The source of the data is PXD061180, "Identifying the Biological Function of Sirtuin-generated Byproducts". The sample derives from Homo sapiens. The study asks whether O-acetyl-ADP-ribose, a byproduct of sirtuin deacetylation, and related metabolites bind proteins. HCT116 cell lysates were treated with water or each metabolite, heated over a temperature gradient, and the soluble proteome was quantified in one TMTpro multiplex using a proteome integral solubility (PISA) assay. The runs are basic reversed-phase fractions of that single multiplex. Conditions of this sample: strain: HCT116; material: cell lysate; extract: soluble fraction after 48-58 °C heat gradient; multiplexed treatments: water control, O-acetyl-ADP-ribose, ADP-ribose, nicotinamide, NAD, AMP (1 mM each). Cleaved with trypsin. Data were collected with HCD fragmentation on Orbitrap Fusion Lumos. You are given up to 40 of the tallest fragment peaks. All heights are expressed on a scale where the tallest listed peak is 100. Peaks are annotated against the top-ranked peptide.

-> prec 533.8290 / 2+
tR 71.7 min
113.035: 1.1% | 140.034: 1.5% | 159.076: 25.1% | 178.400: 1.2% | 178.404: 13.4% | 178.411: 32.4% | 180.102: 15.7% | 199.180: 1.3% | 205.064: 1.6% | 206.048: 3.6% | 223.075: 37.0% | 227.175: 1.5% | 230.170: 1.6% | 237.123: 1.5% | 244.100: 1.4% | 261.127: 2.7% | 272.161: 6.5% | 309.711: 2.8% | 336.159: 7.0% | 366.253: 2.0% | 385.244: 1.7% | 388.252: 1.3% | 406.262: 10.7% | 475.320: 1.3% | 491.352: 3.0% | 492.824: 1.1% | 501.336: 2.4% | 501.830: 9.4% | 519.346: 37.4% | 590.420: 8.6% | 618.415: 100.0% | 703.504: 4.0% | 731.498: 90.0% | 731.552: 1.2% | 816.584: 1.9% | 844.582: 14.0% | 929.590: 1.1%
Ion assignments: 223.08 y2 | 336.16 y3 | 406.26 b1 | 519.35 b2 | 618.42 b3 | 731.50 b4 | 844.58 b5 | 159.08 y2-CH4SO | 205.06 y2-H2O | 272.16 y3-CH4SO | 385.24 y4-CH4SO | 501.34 b2-H2O | 491.35 a2 | 590.42 a3 | 703.50 a4 | 816.58 a5 | 501.83 precursor-CH4SO^2 | 199.18 int(LL-CO) | 227.18 int(LL) | 261.13 int(LM(ox))
Proposed sequence: (tmtpro)-TLVLLM(ox)G (prob. 0.99)
Error: +0.6 ppm
Matched intensity: 81%
Backbone bonds with an ion: 5 of 6
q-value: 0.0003
Precursor neutral mass: 1065.643 Da
Specificity: one end was not made by the enzyme